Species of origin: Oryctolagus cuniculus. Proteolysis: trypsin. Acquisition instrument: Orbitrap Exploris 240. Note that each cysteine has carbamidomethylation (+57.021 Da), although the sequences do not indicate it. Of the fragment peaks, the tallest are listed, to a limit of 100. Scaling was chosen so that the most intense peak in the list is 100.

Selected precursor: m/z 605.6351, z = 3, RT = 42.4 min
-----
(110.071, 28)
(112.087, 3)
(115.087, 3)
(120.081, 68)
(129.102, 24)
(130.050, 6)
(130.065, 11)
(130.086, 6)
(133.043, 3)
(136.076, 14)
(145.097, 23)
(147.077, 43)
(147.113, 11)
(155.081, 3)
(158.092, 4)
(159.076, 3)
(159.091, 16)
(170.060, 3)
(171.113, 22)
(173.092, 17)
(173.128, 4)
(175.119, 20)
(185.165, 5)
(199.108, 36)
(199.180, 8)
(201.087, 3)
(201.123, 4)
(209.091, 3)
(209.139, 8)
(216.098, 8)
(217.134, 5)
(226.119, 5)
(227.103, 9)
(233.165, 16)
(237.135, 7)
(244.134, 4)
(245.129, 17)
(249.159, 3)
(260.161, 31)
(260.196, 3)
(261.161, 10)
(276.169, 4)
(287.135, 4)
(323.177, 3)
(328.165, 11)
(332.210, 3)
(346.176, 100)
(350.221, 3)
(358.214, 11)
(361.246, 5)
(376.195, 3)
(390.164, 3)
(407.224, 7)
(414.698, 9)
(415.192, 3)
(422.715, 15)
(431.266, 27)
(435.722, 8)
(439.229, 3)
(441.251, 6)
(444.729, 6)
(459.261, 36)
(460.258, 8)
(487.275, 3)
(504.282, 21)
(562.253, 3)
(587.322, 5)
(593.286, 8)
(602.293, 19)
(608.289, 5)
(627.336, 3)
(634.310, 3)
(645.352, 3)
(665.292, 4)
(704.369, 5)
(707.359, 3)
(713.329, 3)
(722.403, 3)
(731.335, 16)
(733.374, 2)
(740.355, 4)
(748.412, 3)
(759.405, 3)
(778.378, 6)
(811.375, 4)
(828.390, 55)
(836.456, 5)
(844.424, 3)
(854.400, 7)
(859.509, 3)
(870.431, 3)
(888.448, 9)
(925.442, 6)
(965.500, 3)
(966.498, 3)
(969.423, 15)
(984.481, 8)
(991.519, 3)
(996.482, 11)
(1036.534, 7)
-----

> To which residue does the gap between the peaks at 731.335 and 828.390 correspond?
The two peaks differ by 97.055; this matches proline (P), residue mass 97.053.

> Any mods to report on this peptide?
Nope.

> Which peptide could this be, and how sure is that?
HVLHGTWGVPEYTYR
Confidence: 99%
Competing matches: none found

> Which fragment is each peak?
ion	m/z
y1+	175.119
y3+	439.229
y4+	602.293
y5+	731.335
y6+	828.390
y6++	414.698
y8+	984.481
b2+	237.135
b3+	350.221
b4+	487.275
b6+	645.352
b6++	323.177
b8+	888.448
b8++	444.729
y1-NH3+	158.092
y5-H2O+	713.329
b3-H2O+	332.210
b6-H2O+	627.336
b8-H2O+	870.431
b8-H2O++	435.722
a2+	209.139
internal PEY	390.164
imm H	110.071
imm R-NH3	112.087
imm Y	136.076
imm W	159.091

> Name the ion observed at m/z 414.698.
That's y6++ at m/z 414.698, in other words the last 6 residues (PEYTYR), charge 2+.

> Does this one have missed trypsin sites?
Count: 0.

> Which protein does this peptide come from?
Thy-1 membrane glycoprotein (THY1, G1STP9), residues 61 to 75.